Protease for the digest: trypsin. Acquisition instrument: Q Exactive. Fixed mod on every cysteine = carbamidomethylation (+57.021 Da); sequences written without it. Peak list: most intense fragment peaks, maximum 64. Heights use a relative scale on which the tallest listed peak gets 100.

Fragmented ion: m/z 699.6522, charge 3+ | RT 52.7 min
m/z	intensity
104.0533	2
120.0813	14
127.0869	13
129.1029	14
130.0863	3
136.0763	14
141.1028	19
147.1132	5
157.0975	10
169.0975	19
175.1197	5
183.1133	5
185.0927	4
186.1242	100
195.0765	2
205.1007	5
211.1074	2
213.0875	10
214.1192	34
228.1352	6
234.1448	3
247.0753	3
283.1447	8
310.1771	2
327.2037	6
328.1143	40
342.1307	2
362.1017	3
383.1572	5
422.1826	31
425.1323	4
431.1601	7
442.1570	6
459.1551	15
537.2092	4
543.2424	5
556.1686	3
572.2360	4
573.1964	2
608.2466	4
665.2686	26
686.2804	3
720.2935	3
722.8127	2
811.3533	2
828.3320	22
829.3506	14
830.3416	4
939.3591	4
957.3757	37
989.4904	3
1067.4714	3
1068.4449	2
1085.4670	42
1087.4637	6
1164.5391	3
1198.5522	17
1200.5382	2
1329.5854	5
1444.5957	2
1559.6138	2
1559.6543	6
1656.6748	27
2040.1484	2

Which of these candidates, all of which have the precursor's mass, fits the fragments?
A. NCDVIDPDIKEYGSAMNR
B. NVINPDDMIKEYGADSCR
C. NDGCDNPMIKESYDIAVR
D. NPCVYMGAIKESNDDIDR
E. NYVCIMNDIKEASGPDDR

Candidate B. Matching the b and y ions to the spectrum gives 1 for A, 15 for B, 1 for C, 1 for D and 2 for E.

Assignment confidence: 99%
Identified fragments:
104.0533 → imm(M)
136.0763 → imm(Y)
175.1197 → y1
185.0927 → internal PD-CO
186.1242 → a2
213.0875 → internal PD
214.1192 → b2
228.1352 → internal IN
247.0753 → internal DM
310.1771 → b3-NH3
327.2037 → b3
328.1143 → internal PDD
362.1017 → internal DDM
422.1826 → y3
442.1570 → internal NPDD
459.1551 → internal PDDM
537.2092 → y4
543.2424 → y9²⁺
572.2360 → internal PDDMI
608.2466 → y5
665.2686 → y6
722.8127 → y12²⁺
828.3320 → y7
939.3591 → y8-H2O
957.3757 → y8
1067.4714 → y9-H2O
1068.4449 → y9-NH3
1085.4670 → y9
1198.5522 → y10
1329.5854 → y11
1559.6543 → y13